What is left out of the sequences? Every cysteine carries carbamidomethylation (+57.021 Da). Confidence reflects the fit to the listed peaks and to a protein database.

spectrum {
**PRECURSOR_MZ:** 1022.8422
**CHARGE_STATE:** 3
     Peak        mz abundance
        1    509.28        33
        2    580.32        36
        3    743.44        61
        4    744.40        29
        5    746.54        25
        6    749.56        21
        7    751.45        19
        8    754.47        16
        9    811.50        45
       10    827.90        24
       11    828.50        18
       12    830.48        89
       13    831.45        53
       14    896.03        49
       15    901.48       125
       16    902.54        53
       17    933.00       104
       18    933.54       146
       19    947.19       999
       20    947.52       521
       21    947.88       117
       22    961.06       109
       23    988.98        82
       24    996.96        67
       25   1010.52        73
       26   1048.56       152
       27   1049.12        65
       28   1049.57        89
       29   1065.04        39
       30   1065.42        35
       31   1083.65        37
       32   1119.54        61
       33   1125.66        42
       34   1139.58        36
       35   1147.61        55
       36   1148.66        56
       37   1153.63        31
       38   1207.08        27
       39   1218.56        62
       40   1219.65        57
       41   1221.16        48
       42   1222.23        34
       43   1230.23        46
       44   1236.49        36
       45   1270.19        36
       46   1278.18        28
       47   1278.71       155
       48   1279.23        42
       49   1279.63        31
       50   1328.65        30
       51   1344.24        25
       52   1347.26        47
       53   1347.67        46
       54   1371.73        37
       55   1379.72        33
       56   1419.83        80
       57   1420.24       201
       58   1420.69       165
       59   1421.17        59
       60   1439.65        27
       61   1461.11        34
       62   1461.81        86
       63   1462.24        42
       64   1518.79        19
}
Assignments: 509.28 -> y4, 580.32 -> y5 +A, 743.44 -> y6 +Y, 830.48 -> y7 +S, 901.48 -> y8 +A, 1048.56 -> y9 +F, 1147.61 -> y10 +V, 1218.56 -> y11 +A, 827.90 -> y14^2+ +HWL, 933.00 -> y16^2+ +PL, 1278.18 -> y21^2+, 1419.83 -> y24^2+ +PSV, 947.19 -> y24^3+, 1083.65 -> b18^2+, 744.40 -> y6 13C, 831.45 -> y7 13C, 902.54 -> y8 13C, 1219.65 -> y11 13C
Potential peptides: {"VEPSVDFNWQPLHWLAVFASYAQAYK": 0.99}
PTMs: none
Calculated mass: 3065.5076 Da
Bonds covered: 12 of 25
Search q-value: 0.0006

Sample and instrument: Biological source: Acidithiobacillus caldus. Sample conditions: material: planktonic cells. Protease: trypsin. Instrument used: LTQ Orbitrap Elite. Fragment m/z values are accurate only to about 0.5.